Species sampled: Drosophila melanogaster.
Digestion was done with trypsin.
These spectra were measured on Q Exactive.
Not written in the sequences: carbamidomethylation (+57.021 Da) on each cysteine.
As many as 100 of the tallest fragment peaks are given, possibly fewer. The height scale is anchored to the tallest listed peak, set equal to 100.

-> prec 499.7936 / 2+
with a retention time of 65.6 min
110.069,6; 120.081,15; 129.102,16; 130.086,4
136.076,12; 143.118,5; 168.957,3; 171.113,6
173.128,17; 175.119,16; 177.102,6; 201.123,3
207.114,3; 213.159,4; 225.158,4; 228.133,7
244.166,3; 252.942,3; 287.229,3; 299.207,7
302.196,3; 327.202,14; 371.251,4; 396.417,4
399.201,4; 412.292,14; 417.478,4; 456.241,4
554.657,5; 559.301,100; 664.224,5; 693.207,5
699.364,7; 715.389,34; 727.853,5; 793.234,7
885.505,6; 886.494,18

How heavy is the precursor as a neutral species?
The m/z less the proton mass (1.00728), all multiplied by 2, is 997.573 Da.

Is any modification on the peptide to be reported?
Modifications to report: none.

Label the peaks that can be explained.
175.119: y1
559.301: y5
715.389: y7
885.505: y9
171.113: b2
143.118: a2
228.133: internal GLG
327.202: internal GLGV

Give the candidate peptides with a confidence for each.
{"LGLGVPGMVR": "good, 95%"}

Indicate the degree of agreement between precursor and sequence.
The m/z calculates to 499.7944, so the error is -1.6 ppm.

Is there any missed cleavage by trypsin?
There are none.

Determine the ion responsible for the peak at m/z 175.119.
The peak at m/z 175.119 is y1: the last residue (R), charge 1+.

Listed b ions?
b2.